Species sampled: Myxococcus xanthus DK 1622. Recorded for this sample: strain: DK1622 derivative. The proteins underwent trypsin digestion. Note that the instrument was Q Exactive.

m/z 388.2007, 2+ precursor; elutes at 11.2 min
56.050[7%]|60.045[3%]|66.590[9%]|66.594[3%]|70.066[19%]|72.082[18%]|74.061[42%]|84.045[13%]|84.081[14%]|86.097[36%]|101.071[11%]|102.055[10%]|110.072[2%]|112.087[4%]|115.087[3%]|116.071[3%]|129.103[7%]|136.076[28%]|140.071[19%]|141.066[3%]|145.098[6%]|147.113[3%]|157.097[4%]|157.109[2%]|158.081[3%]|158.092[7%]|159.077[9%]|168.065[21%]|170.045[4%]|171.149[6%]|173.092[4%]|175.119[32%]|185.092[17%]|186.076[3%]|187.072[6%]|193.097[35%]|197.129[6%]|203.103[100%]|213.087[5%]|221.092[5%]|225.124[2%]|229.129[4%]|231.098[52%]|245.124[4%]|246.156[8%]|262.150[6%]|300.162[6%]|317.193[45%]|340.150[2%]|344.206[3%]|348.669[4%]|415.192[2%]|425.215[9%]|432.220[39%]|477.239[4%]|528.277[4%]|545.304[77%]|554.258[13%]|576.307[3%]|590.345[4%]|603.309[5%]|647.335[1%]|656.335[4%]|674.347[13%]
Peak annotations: 175.119: y1 +R; 246.156: y2 +A; 317.193: y3 +A; 432.220: y4 +D; 545.304: y5 +L; 674.347: y6 +E; 231.098: b2 +TE; 157.109: y1-H2O; 158.092: y1-NH3; 229.129: y2-NH3; 415.192: y4-NH3; 528.277: y5-NH3; 656.335: y6-H2O; 213.087: b2-H2O; 74.061: a1; 203.103: a2; 159.077: int DA-CO; 187.072: int DA; 84.045: E-H2O immonium; 86.097: L/I immonium; 102.055: E immonium; 112.087: R-NH3 immonium
ID: TELDAAR
Certainty: 0.50
Alternatives: TEIDAAR, probability 0.50